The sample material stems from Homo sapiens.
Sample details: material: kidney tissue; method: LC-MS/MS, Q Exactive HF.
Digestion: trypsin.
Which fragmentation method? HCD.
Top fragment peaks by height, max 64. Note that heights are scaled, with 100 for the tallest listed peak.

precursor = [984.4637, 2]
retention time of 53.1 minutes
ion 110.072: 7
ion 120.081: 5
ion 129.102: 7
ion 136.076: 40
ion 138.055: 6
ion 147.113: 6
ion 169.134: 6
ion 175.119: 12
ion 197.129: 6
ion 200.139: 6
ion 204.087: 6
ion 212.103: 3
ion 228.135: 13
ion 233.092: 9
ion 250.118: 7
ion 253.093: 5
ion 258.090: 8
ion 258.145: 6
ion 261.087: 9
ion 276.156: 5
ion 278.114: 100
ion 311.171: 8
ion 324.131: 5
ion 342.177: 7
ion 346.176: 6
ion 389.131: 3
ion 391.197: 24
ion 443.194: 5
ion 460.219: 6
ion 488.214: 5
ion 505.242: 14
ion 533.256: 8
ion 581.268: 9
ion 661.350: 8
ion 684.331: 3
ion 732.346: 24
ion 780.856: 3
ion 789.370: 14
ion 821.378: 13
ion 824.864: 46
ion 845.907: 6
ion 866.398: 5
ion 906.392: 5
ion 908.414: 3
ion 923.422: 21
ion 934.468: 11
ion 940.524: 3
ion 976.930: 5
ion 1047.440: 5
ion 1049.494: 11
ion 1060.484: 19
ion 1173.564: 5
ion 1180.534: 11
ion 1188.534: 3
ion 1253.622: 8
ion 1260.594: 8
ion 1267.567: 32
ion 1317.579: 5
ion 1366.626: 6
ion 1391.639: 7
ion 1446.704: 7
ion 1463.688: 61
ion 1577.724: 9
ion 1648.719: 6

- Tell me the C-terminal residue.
  Lysine, i.e. K.

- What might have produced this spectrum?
  YNINPVSMDIC[+57.0215]KQEEK
Estimated probability: 99%

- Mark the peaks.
  278.11 [b2]; 1463.69 [y12]; 136.08 [imm(Y)]; 1267.57 [y10]; 391.20 [b3]; 732.35 [y12^2]; 505.24 [b4]; 789.37 [y13^2]; 228.14 [internal NI]; 821.38 [y6]; 934.47 [y7]; 1180.53 [y9]; 1049.49 [y8]; 1577.72 [y13]; 261.09 [b2-NH3]; 661.35 [y5]; 533.26 [y4]; 311.17 [internal NPV]; 129.10 [y1-H2O]; 250.12 [a2]; 342.18 [internal NIN]; 258.15 [y2-H2O]; 169.13 [internal PV-CO]; 200.14 [internal NI-CO]; 147.11 [y1]; 1366.63 [y11]; 845.91 [y14^2]; 197.13 [internal PV]; 276.16 [y2]; 488.21 [b4-NH3]; 780.86 [y13-NH3^2]; 684.33 [b6-NH3]; 212.10 [internal NP]
Likely interfering peptide: ASYPC[+57.0215]MSLHGGIDQYDR [z=2] - 175.12 [y1]; 581.27 [y4]; 866.40 [y7]; 923.42 [y8]; 1047.44 [b9]; 1060.48 [y9]; 1173.56 [y10]; 1260.59 [y11]; 1391.64 [y12]; 1648.72 [y14]